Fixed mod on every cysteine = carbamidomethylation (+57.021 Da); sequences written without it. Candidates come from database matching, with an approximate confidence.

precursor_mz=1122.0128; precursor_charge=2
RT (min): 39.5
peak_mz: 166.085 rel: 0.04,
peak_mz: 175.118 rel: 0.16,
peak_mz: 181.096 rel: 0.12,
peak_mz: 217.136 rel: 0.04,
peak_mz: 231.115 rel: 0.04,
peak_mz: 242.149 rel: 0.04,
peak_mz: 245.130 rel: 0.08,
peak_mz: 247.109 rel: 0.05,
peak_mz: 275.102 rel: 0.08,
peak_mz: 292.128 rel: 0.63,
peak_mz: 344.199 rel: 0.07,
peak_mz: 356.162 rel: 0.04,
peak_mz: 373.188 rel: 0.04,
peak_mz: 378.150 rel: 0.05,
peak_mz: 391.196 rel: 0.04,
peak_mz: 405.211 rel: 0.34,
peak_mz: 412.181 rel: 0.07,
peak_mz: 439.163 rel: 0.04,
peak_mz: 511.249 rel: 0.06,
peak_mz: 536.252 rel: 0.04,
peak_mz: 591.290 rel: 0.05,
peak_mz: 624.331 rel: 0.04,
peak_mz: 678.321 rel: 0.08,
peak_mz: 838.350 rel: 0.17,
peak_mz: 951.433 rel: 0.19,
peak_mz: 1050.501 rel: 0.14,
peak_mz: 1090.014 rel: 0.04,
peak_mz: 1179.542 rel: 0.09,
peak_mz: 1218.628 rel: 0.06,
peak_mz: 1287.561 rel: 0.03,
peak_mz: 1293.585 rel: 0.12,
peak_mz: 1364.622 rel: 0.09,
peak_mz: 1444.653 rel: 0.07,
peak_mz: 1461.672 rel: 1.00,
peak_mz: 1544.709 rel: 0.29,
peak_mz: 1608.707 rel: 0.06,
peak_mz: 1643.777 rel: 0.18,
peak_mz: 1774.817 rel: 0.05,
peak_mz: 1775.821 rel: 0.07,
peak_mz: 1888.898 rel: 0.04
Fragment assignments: y1 at 175.118, y5 at 591.290, y6 at 678.321, y7 at 838.350, y8 at 951.433, y9 at 1050.501, y10 at 1179.542, y11 at 1293.585, y12 at 1364.622, y13 at 1461.672, y14 at 1608.707, b2 at 292.128, b3 at 405.211, b4 at 536.252, y13-17 at 1444.653, y14-64 at 1544.709, y15-64 at 1643.777, y16-64 at 1774.817, b2-17 at 275.102, parent-64^2 at 1090.014, internal LM-28 at 217.136, internal MV at 231.115, internal QL at 242.149, internal LM at 245.130, internal VM[+15.9949] at 247.109, internal LMV at 344.199, internal QLM at 373.188, internal MVM[+15.9949] at 378.150, internal PANE at 412.181, internal PANEV at 511.249, internal PANEVI at 624.331, y16-64 iso1 at 1775.821
Matches:
1. YQLMVM[+15.9949]PANEVICSGMIDR (very strong)
Mods: oxidation on M6; Molecular formula: C94H155N25O30S4; Precursor mass error: -6.4 ppm; Share of listed intensity explained: 92%; Bond coverage: 14 of 18; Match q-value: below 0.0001

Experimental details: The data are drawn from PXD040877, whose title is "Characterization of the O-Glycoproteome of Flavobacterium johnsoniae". Sample organism: Flavobacterium johnsoniae UW101. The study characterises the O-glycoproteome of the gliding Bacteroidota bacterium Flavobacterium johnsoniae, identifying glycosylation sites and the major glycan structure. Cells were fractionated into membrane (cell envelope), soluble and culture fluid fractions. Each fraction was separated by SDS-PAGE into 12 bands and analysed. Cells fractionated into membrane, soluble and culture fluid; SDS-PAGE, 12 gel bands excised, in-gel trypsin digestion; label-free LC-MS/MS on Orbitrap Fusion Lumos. Experimental condition: strain: UW101; material: soluble fraction; extract: SDS-PAGE gel bands, trypsin digest. Proteolytic enzyme: trypsin. Mass spectrometer used: Orbitrap Fusion Lumos.